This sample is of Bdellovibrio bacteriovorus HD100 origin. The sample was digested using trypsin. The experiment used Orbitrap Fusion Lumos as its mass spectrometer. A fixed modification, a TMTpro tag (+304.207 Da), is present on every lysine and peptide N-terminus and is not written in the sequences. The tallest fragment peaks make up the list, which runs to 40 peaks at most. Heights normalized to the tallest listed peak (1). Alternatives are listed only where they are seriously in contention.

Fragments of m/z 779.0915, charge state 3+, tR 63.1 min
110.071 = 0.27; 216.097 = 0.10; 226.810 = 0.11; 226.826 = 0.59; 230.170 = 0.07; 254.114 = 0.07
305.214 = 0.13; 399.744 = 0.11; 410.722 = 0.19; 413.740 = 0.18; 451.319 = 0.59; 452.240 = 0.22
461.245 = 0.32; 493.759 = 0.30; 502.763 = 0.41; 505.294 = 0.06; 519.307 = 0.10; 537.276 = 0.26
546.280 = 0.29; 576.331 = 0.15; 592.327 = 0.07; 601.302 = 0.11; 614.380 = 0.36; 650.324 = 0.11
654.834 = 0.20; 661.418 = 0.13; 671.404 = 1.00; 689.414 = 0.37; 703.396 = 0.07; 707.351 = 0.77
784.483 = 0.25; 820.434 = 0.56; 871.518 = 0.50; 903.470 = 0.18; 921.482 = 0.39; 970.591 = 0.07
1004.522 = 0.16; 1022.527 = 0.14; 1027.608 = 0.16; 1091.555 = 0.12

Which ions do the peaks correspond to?
y3 at 671.404 | b4 at 707.351 | y1 at 451.319 | b5 at 820.434 | y5 at 871.518 | b6 at 921.482 | y2 at 614.380 | y4 at 784.483 | b6-H2O at 903.470 | y7 at 1027.608 | b7-H2O at 1004.522 | b7 at 1022.527 | cleaved tag at 305.214 | b8-H2O at 1091.555 | int(SQ) at 216.097 | y6 at 970.591 | b3 at 592.327 | b2 at 505.294

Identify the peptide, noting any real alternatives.
AESDITTSQAGVSLGYK
Posterior probability: 0.99

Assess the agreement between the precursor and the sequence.
Since the calculated m/z is 779.0927, the error works out to -1.6 ppm.

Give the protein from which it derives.
Outer membrane protein beta-barrel domain-containing protein (Bd2985, Q6MJ08), residues 152 to 168.

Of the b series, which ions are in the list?
b2, b3, b4, b5, b6 and b7.